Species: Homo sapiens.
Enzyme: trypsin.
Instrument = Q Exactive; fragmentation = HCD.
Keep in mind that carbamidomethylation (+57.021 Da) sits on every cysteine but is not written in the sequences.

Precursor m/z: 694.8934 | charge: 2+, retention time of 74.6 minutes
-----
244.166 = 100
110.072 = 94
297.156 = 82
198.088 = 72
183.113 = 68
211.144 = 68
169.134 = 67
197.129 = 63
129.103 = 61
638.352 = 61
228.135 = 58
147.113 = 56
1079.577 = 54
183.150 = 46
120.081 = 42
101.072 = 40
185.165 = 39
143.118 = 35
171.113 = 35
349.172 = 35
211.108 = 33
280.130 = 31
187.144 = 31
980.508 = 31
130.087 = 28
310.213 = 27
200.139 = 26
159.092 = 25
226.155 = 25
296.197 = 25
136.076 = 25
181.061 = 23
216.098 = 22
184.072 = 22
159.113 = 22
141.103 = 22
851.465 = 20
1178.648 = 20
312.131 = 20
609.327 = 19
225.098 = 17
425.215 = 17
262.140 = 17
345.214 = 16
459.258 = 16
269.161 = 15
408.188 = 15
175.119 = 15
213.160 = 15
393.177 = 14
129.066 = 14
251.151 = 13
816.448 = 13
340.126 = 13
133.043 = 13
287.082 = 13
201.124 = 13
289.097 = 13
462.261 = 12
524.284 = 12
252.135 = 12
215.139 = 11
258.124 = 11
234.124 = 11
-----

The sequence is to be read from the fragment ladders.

The precursor ion (m/z 694.8934, charge 2+) has a neutral mass of 1387.772 Da.

y series, reading in from the C-terminus, initial value water plus a proton (19.018):
y1 147.113: +128.095 = K
y2 262.140: +115.027 = D
y3 349.172: +87.032 = S
y4 462.261: +113.089 = L/I
y5 609.327: +147.066 = F
y? 851.465: +242.138 = a gap, perhaps E + L/I, or K + N
y? 980.508: +129.043 = E
y? 1079.577: +99.069 = V
y? 1178.648: +99.071 = V
Spacing between the final y ion and MH+: 210.13 = a gap, perhaps L/I + P

For the b series, read from the N-terminus and start from a proton (1.007):
b2 211.144: +210.137 = a gap, perhaps L/I + P
b3 310.213: +99.069 = V

That gives {210.137}VVE{242.138}FLSDK; these steps do not settle the rest. L is written for L/I.

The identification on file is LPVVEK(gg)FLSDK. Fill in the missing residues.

210.137 = LP (calculated 210.137)
242.138 = K(gg) (calculated 242.138)
The peptide's calculated mass is 1387.771 Da.

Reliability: very high, 99%
What each peak is: F immonium (120.08) | y1-H2O (129.10) | y1-NH3 (130.09) | y1 (147.11) | a2 (183.15) | b2 (211.14) | y2 (262.14) | internal-PVV (296.20) | b3 (310.21) | y3 (349.17) | y4 (462.26) | y5 (609.33) | y10^2 (638.35) | y6 (851.47) | y7 (980.51) | y8 (1079.58) | y9 (1178.65)